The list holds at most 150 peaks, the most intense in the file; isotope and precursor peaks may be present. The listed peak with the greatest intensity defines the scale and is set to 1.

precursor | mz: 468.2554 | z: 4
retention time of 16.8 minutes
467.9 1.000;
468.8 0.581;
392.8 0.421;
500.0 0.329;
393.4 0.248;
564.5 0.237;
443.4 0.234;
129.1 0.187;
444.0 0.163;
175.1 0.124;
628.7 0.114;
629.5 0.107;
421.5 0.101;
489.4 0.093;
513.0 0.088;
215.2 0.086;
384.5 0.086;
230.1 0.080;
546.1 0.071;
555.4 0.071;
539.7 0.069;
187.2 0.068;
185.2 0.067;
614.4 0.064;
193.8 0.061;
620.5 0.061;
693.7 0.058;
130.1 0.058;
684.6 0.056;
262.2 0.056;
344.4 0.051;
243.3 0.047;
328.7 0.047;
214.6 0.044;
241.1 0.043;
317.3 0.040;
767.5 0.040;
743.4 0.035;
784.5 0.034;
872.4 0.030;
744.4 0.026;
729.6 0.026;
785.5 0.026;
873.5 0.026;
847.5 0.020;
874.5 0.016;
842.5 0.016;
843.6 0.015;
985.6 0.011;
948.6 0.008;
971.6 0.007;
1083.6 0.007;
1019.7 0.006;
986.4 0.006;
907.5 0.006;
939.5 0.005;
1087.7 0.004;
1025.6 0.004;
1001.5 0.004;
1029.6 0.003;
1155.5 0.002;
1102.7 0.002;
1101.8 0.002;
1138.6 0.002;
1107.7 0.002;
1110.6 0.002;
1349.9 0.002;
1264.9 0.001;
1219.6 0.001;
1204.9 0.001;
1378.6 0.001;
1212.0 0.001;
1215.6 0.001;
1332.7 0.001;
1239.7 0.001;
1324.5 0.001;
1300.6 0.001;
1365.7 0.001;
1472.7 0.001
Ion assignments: 175.1 = y1, 230.1 = b2, 243.3 = b5++, 317.3 = b3, 344.4 = y6++, 392.8 = y7++, 443.4 = y8++, 500.0 = y9++, 513.0 = y14-H2O+++ or y14-NH3+++, 555.4 = y10-H2O++, 564.5 = y10++, 614.4 = b6, 628.7 = y11++, 684.6 = y12-H2O++, 693.7 = y12++, 743.4 = b7, 767.5 = y7-NH3, 784.5 = y7, 872.4 = b8, 985.6 = b9, 986.4 = b9 isotope
Peptide: TKSPAEEELTPSAVVRR
Assignment confidence: firm
Modified residues: none; Elemental formula: C79H136N24O28; Precursor error: -1.7 ppm; Matched intensity: 38%; Cleavages seen: 10 of 16; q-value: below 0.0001; Precursor neutral mass: 1868.992 Da; Order not shown by the fragments: T1-K2, P4-A5, S12-R16

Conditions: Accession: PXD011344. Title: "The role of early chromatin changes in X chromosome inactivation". The sample derives from Mus musculus. Experimental condition: strain: TX1072 female embryonic stem cell line or derived clone; material: embryonic stem cell nuclear extract; extract: anti-FLAG immunoprecipitation, on-bead digest. The digesting enzyme was trypsin. Spectra were acquired by HCD fragmentation; the instrument was Orbitrap Fusion. MS2 resolution: low (0.5 m/z tolerance).